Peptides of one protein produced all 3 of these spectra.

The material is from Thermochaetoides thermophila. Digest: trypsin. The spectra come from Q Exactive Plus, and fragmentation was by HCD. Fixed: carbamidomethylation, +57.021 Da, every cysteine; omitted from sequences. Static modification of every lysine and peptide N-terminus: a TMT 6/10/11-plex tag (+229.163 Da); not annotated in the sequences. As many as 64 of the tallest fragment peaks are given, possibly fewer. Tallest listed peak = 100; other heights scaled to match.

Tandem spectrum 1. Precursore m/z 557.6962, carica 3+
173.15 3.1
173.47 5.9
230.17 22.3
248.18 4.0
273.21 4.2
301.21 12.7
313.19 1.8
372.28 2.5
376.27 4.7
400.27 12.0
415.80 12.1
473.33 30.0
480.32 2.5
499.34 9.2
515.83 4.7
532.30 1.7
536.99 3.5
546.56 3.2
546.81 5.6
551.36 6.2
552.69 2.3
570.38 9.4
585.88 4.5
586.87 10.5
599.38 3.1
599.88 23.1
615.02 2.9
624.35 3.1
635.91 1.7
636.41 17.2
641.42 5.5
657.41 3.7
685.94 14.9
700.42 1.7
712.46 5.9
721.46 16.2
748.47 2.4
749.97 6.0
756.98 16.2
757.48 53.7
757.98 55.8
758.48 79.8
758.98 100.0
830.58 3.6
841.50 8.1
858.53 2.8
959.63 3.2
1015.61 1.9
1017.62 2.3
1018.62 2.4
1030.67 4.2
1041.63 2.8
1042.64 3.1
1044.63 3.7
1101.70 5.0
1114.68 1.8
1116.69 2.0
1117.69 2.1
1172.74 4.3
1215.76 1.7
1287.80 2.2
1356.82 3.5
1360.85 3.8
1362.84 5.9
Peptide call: AVVAAAEKPK
Match confidence: secure, 99%
Next best: none found
Assignments:
ion	m/z
y1	376.27
y2	473.33
y3	830.58
y3++	415.80
y4	959.63
y4++	480.32
y5	1030.67
y5++	515.83
y6	1101.70
y6++	551.36
y7	1172.74
y7++	586.87
y8++	636.41
y9++	685.94
b1	301.21
b2	400.27
b3	499.34
b4	570.38
b5	641.42
b6	712.46
b7	841.50
b8++	599.88
a1	273.21
a2	372.28
VAAA internal	313.19
tag ion	230.17

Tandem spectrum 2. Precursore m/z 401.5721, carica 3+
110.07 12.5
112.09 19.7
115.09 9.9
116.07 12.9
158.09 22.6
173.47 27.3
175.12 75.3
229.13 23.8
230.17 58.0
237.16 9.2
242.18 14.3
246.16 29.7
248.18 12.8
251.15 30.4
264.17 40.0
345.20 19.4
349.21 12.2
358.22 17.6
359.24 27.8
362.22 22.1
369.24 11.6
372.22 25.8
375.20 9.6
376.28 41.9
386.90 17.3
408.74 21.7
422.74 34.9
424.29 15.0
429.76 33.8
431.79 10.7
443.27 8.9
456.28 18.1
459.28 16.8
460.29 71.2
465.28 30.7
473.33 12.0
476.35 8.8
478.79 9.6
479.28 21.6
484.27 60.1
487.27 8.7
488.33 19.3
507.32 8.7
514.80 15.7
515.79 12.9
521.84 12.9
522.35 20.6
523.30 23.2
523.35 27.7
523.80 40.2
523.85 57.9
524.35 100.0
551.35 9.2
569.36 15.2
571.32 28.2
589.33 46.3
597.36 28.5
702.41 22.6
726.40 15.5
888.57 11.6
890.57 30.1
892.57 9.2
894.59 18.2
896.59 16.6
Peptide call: DRIETIAR
Match confidence: secure, 99%
Next best: none found
Assignments:
ion	m/z
y1	175.12
y2	246.16
y3	359.24
y4	460.29
y5	589.33
y6	702.41
y7++	429.76
b1	345.20
b2++	251.15
b4++	372.22
b5++	422.74
b6++	479.28
b7++	514.80
y1-NH3	158.09
y2-NH3	229.13
y5-H2O	571.32
b2-NH3	484.27
b3-NH3	597.36
b4-NH3	726.40
Imm-R-NH3	112.09
tag ion	230.17

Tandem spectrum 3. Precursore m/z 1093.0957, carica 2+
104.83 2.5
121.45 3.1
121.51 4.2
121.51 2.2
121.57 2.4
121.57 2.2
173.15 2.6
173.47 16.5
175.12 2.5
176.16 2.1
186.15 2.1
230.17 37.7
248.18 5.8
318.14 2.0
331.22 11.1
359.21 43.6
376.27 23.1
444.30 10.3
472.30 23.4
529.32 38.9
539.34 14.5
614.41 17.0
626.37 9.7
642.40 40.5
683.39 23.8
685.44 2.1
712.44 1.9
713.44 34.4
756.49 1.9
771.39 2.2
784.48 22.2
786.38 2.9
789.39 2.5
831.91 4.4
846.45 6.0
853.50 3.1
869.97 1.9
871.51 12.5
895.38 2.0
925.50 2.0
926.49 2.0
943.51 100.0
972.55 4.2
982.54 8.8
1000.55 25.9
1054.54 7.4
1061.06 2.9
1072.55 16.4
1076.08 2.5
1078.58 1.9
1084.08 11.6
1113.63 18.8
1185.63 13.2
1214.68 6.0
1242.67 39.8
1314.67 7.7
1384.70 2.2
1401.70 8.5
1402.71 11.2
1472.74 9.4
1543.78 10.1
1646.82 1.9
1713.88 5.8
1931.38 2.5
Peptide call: EIGIAASELEPYGSYK
Match confidence: secure, 99%
Next best: none found
Assignments:
ion	m/z
y1	376.27
y2	539.34
y3	626.37
y4	683.39
y5	846.45
y6	943.51
y7	1072.55
y8	1185.63
y9	1314.67
y10	1401.70
y11	1472.74
y12	1543.78
y14	1713.88
b1	359.21
b2	472.30
b3	529.32
b4	642.40
b5	713.44
b6	784.48
b7	871.51
b8	1000.55
b9	1113.63
b10	1242.67
y6-H2O	925.50
y7-H2O	1054.54
b7-H2O	853.50
b8-H2O	982.54
a1	331.22
a2	444.30
a4	614.41
a5	685.44
a6	756.49
a8	972.55
a10	1214.68
parent-H2O++	1084.08
PYG internal	318.14
tag ion	230.17
y10 M+1	1402.71

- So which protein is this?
  C-1-tetrahydrofolate synthase, cytoplasmic (CTHT_0045900, G0S9H4, Chaetomium thermophilum).

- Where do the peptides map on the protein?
  EIGIAASELEPYGSYK (466-481), AVVAAAEKPK (939-948), DRIETIAR (963-970).

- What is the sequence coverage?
  Sequence coverage is 3% (34 of 1074 residues).